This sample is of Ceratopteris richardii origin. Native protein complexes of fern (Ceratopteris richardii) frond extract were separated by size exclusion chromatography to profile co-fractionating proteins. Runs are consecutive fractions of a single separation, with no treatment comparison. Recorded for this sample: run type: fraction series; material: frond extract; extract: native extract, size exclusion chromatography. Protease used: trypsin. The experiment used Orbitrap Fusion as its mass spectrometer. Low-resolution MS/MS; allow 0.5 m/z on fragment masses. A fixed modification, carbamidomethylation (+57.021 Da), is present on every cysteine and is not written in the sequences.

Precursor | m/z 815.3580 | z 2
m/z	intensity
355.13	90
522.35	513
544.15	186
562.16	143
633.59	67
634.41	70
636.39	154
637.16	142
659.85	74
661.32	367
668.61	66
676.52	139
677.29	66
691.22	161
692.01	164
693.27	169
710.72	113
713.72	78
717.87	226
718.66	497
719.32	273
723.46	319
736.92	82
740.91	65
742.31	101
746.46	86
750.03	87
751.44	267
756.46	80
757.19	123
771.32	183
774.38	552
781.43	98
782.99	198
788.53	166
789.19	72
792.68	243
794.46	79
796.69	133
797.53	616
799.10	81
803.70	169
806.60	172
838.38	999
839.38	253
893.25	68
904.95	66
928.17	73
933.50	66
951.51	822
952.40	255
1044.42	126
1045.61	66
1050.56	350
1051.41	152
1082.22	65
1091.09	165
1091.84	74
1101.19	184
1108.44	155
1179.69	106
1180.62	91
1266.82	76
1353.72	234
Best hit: EM[+15.9949]SSEVIDSNPYSR (99%)
Mods: oxidation on M2
Monoisotopic mass: 1628.6988 Da
Matched intensity: 48%
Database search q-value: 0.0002
Protein match: Ubiquitin-like modifier-activating enzyme 5 (KP509_39G030100, A0A8T2Q045)
Taxon: Ceratopteris richardii
Order not shown by the fragments: E1-M2, P11-R14
Ion assignments: y4 at 522.35 | b5-H2O at 562.16 | y5 at 636.39 | b6-H2O at 661.32 | y12-H2O(2+) at 668.61 | y6 at 723.46 | b7-H2O at 774.38 | precursor-H2O(2+) at 806.60 | y7 at 838.38 | y7 13C at 839.38 | y8-H2O at 933.50 | y8 at 951.51 | y8 13C at 952.40 | y9 at 1050.56 | y9 13C at 1051.41 | b10 at 1108.44 | y10 at 1179.69 | y10 13C at 1180.62 | y11 at 1266.82 | y12 at 1353.72